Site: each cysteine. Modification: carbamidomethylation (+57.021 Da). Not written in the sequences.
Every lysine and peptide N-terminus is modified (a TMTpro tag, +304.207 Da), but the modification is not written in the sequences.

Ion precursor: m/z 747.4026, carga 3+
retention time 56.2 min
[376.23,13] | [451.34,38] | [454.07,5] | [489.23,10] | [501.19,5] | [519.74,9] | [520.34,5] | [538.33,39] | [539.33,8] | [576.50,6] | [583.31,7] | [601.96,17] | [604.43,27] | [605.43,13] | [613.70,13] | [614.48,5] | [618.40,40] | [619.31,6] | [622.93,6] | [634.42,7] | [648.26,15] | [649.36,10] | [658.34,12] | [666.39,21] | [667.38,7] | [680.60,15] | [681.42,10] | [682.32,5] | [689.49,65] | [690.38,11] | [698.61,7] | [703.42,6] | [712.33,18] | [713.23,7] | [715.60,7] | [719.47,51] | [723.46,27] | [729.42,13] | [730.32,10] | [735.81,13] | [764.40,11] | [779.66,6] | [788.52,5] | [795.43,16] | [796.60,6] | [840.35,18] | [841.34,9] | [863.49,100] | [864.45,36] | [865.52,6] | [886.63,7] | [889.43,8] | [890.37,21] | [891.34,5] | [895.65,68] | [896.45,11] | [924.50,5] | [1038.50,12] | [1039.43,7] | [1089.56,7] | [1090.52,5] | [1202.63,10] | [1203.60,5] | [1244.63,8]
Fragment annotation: y(1) 451.34; y(2) 538.33; y(3) 666.39; y(4) 795.43; y(5) 924.50; y(6) 1038.50; y(6)^2 519.74; y(7)^2 576.50; y(9)^2 689.49; b(5) 764.40; b(6) 863.49; b(8) 1089.56; b(9) 1202.63; b(9)^2 601.96; b(11)^2 723.46; b(14)^2 895.65; y(2)-H2O 520.34; y(2)+i 539.33; y(3)+i 667.38; b(6)+i 864.45; y(6)+i 1039.43; b(8)+i 1090.52; b(9)+i 1203.60
Possible peptides:
1) SSGIDVPEINEEQSK: firm, 99%
Modifications: only the fixed ones
Molecular formula: C83[13C]14H160N20[15N]4O35
Calculated monoisotopic mass: 2239.1829 Da
Precursor error: +1.4 ppm
Explained intensity: 52%
Backbone bonds with an ion: 9 of 14
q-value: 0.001
Measured neutral mass: 2239.186 Da
Peptide ends: one end was not made by the enzyme
Order taken from the database: S1-D5, P7-E8

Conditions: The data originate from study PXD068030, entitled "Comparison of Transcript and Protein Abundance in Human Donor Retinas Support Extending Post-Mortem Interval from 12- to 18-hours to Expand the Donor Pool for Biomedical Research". Sampled organism(s): Homo sapiens. Conditions of this sample: material: retina (macular punch inferior to fovea); mixed in multiplex: post-mortem interval 12 h and 18 h, 7 donors; fraction: high pH fraction 20% acetonitrile. The peptides come from proteins digested with trypsin. MS/MS on Orbitrap Eclipse, fragmentation by CID. The fragment scans are low resolution (about ±0.5 m/z).